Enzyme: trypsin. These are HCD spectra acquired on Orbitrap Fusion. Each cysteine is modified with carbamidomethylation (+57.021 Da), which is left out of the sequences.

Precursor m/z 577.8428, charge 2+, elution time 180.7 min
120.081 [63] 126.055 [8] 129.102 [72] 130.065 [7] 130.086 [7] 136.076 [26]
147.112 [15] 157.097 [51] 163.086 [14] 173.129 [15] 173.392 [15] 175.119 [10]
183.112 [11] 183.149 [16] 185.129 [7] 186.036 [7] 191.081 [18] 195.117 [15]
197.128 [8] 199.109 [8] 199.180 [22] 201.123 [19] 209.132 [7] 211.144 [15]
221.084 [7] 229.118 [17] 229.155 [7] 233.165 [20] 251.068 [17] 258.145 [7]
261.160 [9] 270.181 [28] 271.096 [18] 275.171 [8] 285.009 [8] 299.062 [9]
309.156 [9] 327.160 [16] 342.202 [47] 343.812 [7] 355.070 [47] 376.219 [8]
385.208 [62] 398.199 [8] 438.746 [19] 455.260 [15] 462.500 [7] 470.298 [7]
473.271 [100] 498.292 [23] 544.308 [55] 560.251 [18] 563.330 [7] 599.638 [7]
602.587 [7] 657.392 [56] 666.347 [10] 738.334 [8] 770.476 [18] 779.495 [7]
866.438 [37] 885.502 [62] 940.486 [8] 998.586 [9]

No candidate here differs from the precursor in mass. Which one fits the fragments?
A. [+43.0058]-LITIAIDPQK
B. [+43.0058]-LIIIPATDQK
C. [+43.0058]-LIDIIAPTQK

Result: C, [+43.0058]-LIDIIAPTQK. Compare the matched b and y ions: 6 for A, 6 for B and 13 for C.

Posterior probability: 90%
Matched peaks: a(1) (129.102), y(1)-NH3 (130.086), y(1) (147.112), b(1) (157.097), internal-IA (185.129), internal-PT (199.109), internal-ID-CO (201.123), internal-ID (229.118), y(2)-NH3 (258.145), b(2) (270.181), y(2) (275.171), internal-IDI (342.202), y(3) (376.219), b(3) (385.208), y(4)-H2O (455.260), a(4) (470.298), y(4) (473.271), b(4) (498.292), y(5) (544.308), y(6) (657.392), y(7) (770.476), y(8) (885.502), y(9) (998.586)